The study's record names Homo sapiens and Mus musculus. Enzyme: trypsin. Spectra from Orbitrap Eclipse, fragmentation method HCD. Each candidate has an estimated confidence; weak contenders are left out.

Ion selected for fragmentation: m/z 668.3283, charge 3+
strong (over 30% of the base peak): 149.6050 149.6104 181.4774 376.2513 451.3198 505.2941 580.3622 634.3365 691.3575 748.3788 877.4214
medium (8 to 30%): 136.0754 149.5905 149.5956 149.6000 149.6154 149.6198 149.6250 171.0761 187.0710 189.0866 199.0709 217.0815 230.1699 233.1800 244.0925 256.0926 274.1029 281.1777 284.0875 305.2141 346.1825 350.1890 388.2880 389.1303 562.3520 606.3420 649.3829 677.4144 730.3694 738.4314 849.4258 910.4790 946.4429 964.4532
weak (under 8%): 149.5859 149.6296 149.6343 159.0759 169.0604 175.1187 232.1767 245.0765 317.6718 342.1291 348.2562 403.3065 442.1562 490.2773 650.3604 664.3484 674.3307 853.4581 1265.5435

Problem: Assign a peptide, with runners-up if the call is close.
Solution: {"[TMTpro]-AEEGGESEGDASEK[TMTpro]": "confident"}

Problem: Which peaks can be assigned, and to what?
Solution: 451.3198 is y1 +K[TMTpro], 580.3622 is y2 +E, 738.4314 is y4 +AS, 853.4581 is y5 +D, 910.4790 is y6 +G, 376.2513 is b1 +[TMTpro]-A, 505.2941 is b2 +E, 634.3365 is b3 +E, 691.3575 is b4 +G, 748.3788 is b5 +G, 877.4214 is b6 +E, 964.4532 is b7 +S, 1265.5435 is b10 +EGD, 562.3520 is y2-H2O, 649.3829 is y3-H2O, 730.3694 is b5-H2O, 946.4429 is b7-H2O, 348.2562 is a1, 606.3420 is a3, 849.4258 is a6, 159.0759 is int AS, 169.0604 is int EG-H2O, 187.0710 is int EG, 189.0866 is int ES-CO, 199.0709 is int ES-H2O, 217.0815 is int ES, 244.0925 is int EGG, 256.0926 is int GES-H2O, 274.1029 is int GES, 389.1303 is int SEGD, 305.2141 is tag ion

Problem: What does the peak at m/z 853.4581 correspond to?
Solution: m/z: 853.4581 | Ion: y5 | Description: the last 5 residues (DASEK), charge 1+

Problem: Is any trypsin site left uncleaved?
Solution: Zero missed sites.

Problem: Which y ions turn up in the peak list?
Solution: y1, y2, y4, y5 and y6.

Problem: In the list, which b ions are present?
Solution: b1, b2, b3, b4, b5, b6, b7 and b10.